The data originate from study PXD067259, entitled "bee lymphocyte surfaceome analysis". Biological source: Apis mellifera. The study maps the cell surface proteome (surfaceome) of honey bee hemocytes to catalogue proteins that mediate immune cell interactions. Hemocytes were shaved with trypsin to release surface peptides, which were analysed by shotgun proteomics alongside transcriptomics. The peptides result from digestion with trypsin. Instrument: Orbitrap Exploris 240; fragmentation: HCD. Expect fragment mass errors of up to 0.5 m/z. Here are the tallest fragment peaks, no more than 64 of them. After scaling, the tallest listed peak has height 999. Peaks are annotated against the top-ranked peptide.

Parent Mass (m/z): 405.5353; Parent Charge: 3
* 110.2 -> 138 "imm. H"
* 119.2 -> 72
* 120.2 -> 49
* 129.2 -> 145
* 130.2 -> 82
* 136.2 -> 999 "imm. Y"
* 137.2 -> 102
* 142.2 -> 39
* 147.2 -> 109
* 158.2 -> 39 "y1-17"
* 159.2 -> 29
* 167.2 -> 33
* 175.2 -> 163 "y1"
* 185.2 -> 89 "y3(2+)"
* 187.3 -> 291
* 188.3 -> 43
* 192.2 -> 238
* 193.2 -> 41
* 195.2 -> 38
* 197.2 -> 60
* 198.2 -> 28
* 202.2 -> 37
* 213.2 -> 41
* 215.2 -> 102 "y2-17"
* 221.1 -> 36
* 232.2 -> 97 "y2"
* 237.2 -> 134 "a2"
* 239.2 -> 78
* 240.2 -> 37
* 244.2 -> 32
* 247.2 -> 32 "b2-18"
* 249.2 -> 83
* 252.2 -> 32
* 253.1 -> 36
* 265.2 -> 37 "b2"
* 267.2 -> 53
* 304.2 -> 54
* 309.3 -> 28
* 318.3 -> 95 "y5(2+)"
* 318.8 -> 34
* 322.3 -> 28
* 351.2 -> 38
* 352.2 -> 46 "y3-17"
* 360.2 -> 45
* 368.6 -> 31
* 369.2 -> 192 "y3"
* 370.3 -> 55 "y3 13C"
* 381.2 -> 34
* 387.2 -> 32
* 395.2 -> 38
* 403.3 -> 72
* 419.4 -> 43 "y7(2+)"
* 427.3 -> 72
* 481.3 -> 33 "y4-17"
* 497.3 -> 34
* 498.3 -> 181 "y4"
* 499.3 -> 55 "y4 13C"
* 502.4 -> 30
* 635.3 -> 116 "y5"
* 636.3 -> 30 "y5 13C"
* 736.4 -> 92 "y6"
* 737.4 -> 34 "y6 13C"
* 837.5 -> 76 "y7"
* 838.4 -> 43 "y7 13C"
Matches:
- YTLTTHEHGR, confident, 99%
Theoretical neutral mass: 1213.5840 Da | Mass error: +0.1 ppm | Bond coverage: 8 of 9 | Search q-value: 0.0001 | Taxon: Apis mellifera | Neutral mass: 1213.584 Da